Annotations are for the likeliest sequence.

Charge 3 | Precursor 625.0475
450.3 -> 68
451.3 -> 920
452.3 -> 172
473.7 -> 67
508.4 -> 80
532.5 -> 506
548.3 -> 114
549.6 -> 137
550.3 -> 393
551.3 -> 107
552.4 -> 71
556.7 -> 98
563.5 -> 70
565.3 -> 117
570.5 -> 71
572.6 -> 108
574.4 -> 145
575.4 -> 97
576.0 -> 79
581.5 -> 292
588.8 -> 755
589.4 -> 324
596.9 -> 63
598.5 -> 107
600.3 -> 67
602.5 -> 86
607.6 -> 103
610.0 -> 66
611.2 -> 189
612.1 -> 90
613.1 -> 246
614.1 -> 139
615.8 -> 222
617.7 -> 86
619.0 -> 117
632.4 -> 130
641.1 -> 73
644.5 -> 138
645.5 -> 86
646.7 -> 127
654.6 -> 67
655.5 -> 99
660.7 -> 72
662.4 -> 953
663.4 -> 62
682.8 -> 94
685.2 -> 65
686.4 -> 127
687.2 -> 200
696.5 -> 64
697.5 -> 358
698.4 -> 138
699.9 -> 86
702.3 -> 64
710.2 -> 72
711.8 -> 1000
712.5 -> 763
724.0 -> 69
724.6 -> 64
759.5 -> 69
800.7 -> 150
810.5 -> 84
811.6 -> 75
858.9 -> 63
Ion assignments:
y(1) +K(+304.21)	451.3
y(2) +V	550.3
y(3) +F	697.5
y(4) +L	810.5
b(3) +(+304.21)-EVV	632.4
b(8)++	532.5
b(9)++ +L	588.8
b(10)++ +F	662.4
b(11)++ +V	711.8
y(1) 13C	452.3
y(2) 13C	551.3
y(3) 13C	698.4
Rank 1: (+304.21)-EVVSSTGVLFVK(+304.21) (90%)
Modified residues: a TMTpro tag on the N-terminus and a TMTpro tag on K12; Chemical formula: C74[13C]14H147N15[15N]4O24; Precursor error: -0.6 ppm; Share of listed intensity explained: 47%; Residues the ladder does not order: E1-V3, S4-V8

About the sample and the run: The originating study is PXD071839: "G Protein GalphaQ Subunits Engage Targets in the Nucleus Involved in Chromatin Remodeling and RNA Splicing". The sample was taken from Homo sapiens. Conditions of this sample: strain: HEK293A; material: cells; extract: streptavidin pulldown of biotinylated proteins; multiplexed conditions: Galphaq(Q209L)-TurboID, Galphaq(wild type)-TurboID, TurboID-CaaX control. Digested with trypsin. How were the spectra acquired? On Orbitrap Fusion, using CID. MS2 resolution: low (0.5 m/z tolerance).